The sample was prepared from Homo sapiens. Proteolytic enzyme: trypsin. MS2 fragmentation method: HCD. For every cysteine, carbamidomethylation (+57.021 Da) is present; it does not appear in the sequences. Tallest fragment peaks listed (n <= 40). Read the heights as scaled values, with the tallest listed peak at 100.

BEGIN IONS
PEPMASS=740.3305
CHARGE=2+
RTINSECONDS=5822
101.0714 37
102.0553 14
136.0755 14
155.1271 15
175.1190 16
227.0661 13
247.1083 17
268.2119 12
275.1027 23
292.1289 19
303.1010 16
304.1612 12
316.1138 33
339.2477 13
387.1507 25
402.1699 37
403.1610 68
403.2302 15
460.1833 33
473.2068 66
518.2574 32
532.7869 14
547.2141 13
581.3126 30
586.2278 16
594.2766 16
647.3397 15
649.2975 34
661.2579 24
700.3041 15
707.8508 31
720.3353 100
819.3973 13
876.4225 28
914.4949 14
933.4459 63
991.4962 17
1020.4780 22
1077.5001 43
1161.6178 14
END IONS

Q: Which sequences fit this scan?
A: [Gln->pyro-Glu]-QYQGSGGVAMDVER
Estimated probability: 99%

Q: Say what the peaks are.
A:
720.3353 → y(6)
403.1610 → b(3)
933.4459 → y(9)
1077.5001 → y(11)
101.0714 → Imm-Q
649.2975 → y(5)
460.1833 → b(4)
518.2574 → y(4)
876.4225 → y(8)
661.2579 → b(7)
275.1027 → b(2)
1020.4780 → y(10)
292.1289 → int(YQ)
247.1083 → a(2)
586.2278 → b(6)-H2O
594.2766 → y(12)-H2O^2
175.1190 → y(1)
403.2302 → y(3)
102.0553 → Imm-E
136.0755 → Imm-Y
819.3973 → y(7)
547.2141 → b(5)
304.1612 → y(2)

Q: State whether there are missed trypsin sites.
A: Missed cleavages: none.

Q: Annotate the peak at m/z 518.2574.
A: mz=518.2574; ion=y(4); description=the last 4 residues (DVER), charge 1+

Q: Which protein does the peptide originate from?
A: Transmembrane protein 222 (TMEM222, Q9H0R3), residues 36 to 49.